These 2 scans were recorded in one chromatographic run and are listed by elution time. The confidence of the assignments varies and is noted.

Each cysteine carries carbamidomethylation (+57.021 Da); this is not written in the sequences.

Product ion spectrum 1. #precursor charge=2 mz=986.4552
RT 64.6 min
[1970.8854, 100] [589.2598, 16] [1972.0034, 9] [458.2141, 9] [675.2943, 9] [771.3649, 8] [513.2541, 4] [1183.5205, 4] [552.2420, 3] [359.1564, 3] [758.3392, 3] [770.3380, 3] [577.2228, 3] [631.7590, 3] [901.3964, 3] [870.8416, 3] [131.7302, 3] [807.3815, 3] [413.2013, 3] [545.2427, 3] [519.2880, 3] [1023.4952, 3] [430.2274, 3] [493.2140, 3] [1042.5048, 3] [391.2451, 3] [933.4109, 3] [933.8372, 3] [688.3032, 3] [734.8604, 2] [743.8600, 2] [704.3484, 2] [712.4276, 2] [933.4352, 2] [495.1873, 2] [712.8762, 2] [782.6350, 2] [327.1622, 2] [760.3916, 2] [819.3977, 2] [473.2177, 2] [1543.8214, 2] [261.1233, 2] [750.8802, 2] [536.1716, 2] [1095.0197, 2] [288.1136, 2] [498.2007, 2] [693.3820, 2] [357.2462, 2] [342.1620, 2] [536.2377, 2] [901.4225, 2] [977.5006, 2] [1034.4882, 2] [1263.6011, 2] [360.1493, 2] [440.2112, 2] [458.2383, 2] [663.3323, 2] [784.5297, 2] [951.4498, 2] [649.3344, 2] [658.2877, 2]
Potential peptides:
  ATGEVMSICNNFEGALMK (likely)
Neutral mass: 1970.896 Da
Fragment annotation:
[1970.8854, 100](none) [589.2598, 16](b6) [1972.0034, 9](none) [458.2141, 9](none) [675.2943, 9](none) [771.3649, 8](b8-H2O) [513.2541, 4](none) [1183.5205, 4](y10) [552.2420, 3](none) [359.1564, 3](b4) [758.3392, 3](none) [770.3380, 3](none) [577.2228, 3](none) [631.7590, 3](none) [901.3964, 3](none) [870.8416, 3](none) [131.7302, 3](none) [807.3815, 3](y14++) [413.2013, 3](none) [545.2427, 3](none) [519.2880, 3](y5) [1023.4952, 3](y9) [430.2274, 3](none) [493.2140, 3](none) [1042.5048, 3](none) [391.2451, 3](y3) [933.4109, 3](none) [933.8372, 3](none) [688.3032, 3](none) [734.8604, 2](none) [743.8600, 2](none) [704.3484, 2](none) [712.4276, 2](none) [933.4352, 2](none) [495.1873, 2](none) [712.8762, 2](none) [782.6350, 2](none) [327.1622, 2](none) [760.3916, 2](none) [819.3977, 2](none) [473.2177, 2](none) [1543.8214, 2](none) [261.1233, 2](y2-NH3) [750.8802, 2](none) [536.1716, 2](none) [1095.0197, 2](none) [288.1136, 2](none) [498.2007, 2](none) [693.3820, 2](none) [357.2462, 2](none) [342.1620, 2](none) [536.2377, 2](none) [901.4225, 2](none) [977.5006, 2](none) [1034.4882, 2](none) [1263.6011, 2](none) [360.1493, 2](none) [440.2112, 2](b5-H2O) [458.2383, 2](none) [663.3323, 2](none) [784.5297, 2](none) [951.4498, 2](none) [649.3344, 2](none) [658.2877, 2](b7-H2O)

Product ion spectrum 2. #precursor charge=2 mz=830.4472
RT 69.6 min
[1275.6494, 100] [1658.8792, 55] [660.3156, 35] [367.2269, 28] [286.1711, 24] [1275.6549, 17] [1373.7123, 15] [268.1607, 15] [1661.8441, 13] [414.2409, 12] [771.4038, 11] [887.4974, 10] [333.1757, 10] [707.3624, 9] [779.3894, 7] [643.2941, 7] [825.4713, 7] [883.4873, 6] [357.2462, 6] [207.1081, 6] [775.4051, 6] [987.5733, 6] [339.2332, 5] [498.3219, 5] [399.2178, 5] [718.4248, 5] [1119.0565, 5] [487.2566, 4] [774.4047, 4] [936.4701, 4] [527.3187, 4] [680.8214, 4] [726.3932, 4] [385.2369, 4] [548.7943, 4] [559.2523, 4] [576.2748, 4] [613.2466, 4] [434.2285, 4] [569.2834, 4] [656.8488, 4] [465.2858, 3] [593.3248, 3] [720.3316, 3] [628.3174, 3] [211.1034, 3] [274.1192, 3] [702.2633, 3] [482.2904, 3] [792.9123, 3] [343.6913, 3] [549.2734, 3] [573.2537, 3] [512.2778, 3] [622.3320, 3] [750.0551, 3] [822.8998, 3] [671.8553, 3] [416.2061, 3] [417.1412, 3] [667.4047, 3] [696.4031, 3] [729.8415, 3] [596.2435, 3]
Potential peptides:
  ALTVPELTQQVFDAK (likely)
Neutral mass: 1658.880 Da
Fragment annotation:
[1275.6494, 100](none) [1658.8792, 55](none) [660.3156, 35](none) [367.2269, 28](b4-H2O) [286.1711, 24](b3) [1275.6549, 17](y11) [1373.7123, 15](none) [268.1607, 15](b3-H2O) [1661.8441, 13](none) [414.2409, 12](none) [771.4038, 11](none) [887.4974, 10](none) [333.1757, 10](y3) [707.3624, 9](y6) [779.3894, 7](none) [643.2941, 7](none) [825.4713, 7](b8) [883.4873, 6](none) [357.2462, 6](a4) [207.1081, 6](none) [775.4051, 6](none) [987.5733, 6](none) [339.2332, 5](none) [498.3219, 5](none) [399.2178, 5](none) [718.4248, 5](none) [1119.0565, 5](none) [487.2566, 4](none) [774.4047, 4](none) [936.4701, 4](y8) [527.3187, 4](none) [680.8214, 4](none) [726.3932, 4](none) [385.2369, 4](b4) [548.7943, 4](none) [559.2523, 4](none) [576.2748, 4](none) [613.2466, 4](none) [434.2285, 4](none) [569.2834, 4](internal PELTQ) [656.8488, 4](none) [465.2858, 3](none) [593.3248, 3](b6-H2O) [720.3316, 3](none) [628.3174, 3](none) [211.1034, 3](none) [274.1192, 3](none) [702.2633, 3](none) [482.2904, 3](b5) [792.9123, 3](none) [343.6913, 3](none) [549.2734, 3](none) [573.2537, 3](none) [512.2778, 3](none) [622.3320, 3](none) [750.0551, 3](none) [822.8998, 3](none) [671.8553, 3](none) [416.2061, 3](none) [417.1412, 3](none) [667.4047, 3](none) [696.4031, 3](none) [729.8415, 3](none) [596.2435, 3](none)

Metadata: Proteolytic enzyme: trypsin.